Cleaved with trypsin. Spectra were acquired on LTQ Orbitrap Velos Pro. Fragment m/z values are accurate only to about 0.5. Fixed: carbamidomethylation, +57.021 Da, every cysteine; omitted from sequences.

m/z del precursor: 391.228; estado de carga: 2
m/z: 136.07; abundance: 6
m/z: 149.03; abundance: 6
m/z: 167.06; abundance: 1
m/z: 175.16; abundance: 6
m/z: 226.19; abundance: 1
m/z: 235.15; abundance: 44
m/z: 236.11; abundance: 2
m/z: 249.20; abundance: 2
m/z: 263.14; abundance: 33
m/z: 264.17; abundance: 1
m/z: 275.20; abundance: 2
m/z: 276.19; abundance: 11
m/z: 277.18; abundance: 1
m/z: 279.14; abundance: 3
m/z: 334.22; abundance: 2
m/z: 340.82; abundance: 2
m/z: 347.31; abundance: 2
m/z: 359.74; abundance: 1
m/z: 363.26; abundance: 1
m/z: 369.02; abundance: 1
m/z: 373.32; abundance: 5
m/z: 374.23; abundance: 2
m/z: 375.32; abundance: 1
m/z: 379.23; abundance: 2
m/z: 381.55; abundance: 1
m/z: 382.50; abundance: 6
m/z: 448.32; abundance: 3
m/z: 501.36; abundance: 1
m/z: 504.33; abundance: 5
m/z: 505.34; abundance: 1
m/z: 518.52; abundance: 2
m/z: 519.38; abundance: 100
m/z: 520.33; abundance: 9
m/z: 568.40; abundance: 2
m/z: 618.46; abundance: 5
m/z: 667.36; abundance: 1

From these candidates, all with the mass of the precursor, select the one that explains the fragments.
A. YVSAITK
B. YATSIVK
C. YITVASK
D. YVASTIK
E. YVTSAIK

Candidate D, YVASTIK.

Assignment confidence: 0.95
Interpreted peaks:
- a2, 235.15
- b2, 263.14
- precursor-18^2, 382.50
- y4, 448.32
- b5-18, 504.33
- b5-18 13C, 505.34
- y5, 519.38
- y5 13C, 520.33
- y6, 618.46